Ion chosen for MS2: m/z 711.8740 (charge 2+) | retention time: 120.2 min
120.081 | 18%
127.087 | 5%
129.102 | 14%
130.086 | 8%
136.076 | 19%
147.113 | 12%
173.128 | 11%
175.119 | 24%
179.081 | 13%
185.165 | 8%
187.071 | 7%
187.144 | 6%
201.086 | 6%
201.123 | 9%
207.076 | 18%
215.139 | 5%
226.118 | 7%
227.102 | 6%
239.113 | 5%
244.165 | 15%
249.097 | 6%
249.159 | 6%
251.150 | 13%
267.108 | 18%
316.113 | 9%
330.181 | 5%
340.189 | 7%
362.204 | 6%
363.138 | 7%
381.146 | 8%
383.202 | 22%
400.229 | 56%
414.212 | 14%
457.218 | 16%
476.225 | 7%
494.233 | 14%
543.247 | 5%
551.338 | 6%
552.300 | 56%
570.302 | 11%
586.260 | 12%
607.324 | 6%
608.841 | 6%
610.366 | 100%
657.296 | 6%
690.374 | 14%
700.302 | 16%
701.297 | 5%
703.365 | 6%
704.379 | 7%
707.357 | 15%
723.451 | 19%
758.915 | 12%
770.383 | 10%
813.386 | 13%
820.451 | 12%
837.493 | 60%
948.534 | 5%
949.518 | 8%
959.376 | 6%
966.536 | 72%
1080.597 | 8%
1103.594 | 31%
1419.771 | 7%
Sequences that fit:
1. [Carbamyl]-YLHENLPIPQR [0.99]
Formula: C64H99N19O18
Intensity explained: 64%
Marked peaks: 175.119 y1, 400.229 y3, 610.366 y5, 723.451 y6, 837.493 y7, 966.536 y8, 1103.594 y9, 552.300 y9(2+), 608.841 y10(2+), 207.076 b1, 457.218 b3, 586.260 b4, 700.302 b5, 813.386 b6, 383.202 y3-NH3, 179.081 a1, 703.365 precursor-NH3(2+), 226.118 int. PQ, 239.113 int. HE-CO, 249.097 int. HE-H2O, 251.150 int. LH, 267.108 int. HE, 494.233 int. LHEN, 136.076 immonium Y

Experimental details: The sample was taken from Homo sapiens. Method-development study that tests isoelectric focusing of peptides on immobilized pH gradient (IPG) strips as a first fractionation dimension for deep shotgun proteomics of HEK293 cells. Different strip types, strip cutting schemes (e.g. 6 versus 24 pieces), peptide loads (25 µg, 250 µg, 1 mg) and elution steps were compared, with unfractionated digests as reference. Conditions of this sample: run type: fraction series; strain: HEK293; material: cells; dose: 250 µg peptide; fraction: 04. The proteins were cleaved with trypsin. For these spectra the fragmentation method was HCD.